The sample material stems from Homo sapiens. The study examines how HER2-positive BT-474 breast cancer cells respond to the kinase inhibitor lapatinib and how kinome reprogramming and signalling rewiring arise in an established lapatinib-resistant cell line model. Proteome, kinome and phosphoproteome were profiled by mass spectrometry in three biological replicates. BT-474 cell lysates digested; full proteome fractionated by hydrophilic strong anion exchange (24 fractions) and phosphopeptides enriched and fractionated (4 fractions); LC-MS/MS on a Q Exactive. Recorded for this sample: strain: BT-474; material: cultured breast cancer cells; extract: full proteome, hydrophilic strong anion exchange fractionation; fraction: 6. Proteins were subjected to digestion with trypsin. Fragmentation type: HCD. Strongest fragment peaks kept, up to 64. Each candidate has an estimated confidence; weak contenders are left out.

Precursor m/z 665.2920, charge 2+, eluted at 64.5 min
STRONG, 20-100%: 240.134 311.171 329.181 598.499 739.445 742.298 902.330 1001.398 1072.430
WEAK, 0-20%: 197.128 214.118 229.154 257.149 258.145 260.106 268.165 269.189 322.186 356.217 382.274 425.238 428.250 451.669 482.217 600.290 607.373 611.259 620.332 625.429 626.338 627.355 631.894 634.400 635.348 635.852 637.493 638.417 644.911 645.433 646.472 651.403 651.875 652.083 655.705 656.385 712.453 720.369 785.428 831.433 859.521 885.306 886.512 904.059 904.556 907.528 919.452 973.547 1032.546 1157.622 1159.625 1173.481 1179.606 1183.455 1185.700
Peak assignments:
240.134	b(2)-H2O+
258.145	b(2)+
260.106	internal VC(+57.02)
311.171	b(3)-H2O+
322.186	y(2)+
329.181	b(3)+
428.250	b(4)+
451.669	y(6)++
482.217	y(3)+
611.259	y(4)+
742.298	y(5)+
885.306	y(6)-NH3+
902.330	y(6)+
1001.398	y(7)+
1072.430	y(8)+
1173.481	y(9)+
Suggested sequence: (+43.01)-LTAVC(+57.02)MEC(+57.02)FR, probability 99%
Elemental formula: C54H88N16O17S3; Share of listed intensity explained: 57%; Source protein: Thymidine kinase, cytosolic (TK1, P04183); Position in protein: 149-158; Protein's organism: Homo sapiens; Neutral mass: 1328.569 Da; Order taken from the database: F9-R10